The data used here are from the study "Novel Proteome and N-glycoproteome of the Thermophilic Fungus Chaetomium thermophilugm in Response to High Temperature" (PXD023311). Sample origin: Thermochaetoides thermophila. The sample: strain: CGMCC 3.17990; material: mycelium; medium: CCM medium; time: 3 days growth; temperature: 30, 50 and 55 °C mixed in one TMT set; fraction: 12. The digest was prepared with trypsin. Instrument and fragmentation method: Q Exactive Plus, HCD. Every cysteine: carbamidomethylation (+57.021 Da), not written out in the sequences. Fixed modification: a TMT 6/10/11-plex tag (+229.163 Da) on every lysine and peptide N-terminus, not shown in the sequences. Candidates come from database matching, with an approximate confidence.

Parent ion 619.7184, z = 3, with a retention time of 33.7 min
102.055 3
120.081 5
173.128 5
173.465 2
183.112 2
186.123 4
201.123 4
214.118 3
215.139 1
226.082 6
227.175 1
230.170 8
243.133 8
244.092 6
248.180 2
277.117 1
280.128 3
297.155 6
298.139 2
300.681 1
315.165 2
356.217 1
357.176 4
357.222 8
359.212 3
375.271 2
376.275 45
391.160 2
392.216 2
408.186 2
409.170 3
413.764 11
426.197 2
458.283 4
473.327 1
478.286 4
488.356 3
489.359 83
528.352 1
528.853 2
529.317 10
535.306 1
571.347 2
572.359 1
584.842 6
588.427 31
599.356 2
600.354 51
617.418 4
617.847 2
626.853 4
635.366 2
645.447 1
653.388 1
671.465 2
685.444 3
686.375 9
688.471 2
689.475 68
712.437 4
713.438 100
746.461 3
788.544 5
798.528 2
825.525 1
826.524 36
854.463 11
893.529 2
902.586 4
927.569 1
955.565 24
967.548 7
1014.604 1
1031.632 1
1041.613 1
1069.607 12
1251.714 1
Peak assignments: [(376.28, "y1 +K"), (489.36, "y2 +I"), (588.43, "y3 +V"), (689.48, "y4 +T"), (788.54, "y5 +V"), (902.59, "y6 +N"), (1031.63, "y7 +E"), (359.21, "b1 +E"), (458.28, "b2 +V"), (529.32, "b3 +A"), (600.35, "b4 +A"), (713.44, "b5 +L"), (826.52, "b6 +L"), (955.57, "b7 +E"), (1069.61, "b8 +N"), (671.47, "y4-H2O"), (1014.60, "y7-NH3"), (1251.71, "b10-H2O"), (572.36, "a4"), (685.44, "a5"), (798.53, "a6"), (927.57, "a7"), (1041.61, "a8"), (173.13, "internal-VT-CO"), (183.11, "internal-VT-H2O"), (186.12, "internal-NV-CO"), (201.12, "internal-VT"), (214.12, "internal-NV"), (215.14, "internal-LE-CO"), (226.08, "internal-EN-H2O"), (227.18, "internal-LL"), (243.13, "internal-LE"), (244.09, "internal-EN"), (297.16, "internal-NVT-H2O"), (315.17, "internal-NVT"), (356.22, "internal-LLE"), (357.18, "internal-LEN"), (102.06, "immonium E"), (230.17, "whole tag")]
Call: EVAALLENVTVIK
How sure: firm, 99%
Modifications: only the fixed ones | Chemical formula: C79[13C]8H151N17[15N]2O24 | Taxon: Chaetomium thermophilum | Neutral mass: 1856.133 Da | Order not shown by the fragments: none